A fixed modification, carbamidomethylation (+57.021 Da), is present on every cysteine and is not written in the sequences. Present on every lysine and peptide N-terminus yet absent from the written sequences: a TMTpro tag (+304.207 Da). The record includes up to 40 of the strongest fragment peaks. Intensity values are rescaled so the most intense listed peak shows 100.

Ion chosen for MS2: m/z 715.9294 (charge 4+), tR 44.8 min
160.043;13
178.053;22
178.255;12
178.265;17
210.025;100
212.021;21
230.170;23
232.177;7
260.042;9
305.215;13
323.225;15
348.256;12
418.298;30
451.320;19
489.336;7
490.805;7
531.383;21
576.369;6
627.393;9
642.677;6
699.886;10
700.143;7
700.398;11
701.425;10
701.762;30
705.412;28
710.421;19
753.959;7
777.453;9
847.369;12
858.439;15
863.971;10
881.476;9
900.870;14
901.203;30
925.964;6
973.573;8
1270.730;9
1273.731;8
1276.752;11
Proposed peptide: IIPSTKEETPSKEGK (90%)
PTMs: only the fixed ones
Theoretical neutral mass: 2859.7064 Da
Explained intensity: 17%
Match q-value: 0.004
Residues whose order the peaks leave open: P3-E8, P10-G14
Fragment assignments:
mz,ion
305.215,intact tag
418.298,b1
451.320,y1
531.383,b2
627.393,y6^2+
753.959,b8^2+
777.453,y13^3+

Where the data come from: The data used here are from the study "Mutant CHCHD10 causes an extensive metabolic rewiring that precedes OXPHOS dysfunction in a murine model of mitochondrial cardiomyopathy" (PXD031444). The biological material was derived from Mus musculus. Recorded for this sample: material: heart. enzyme=trypsin. The instrument was Orbitrap Fusion Lumos, and the fragmentation method was HCD.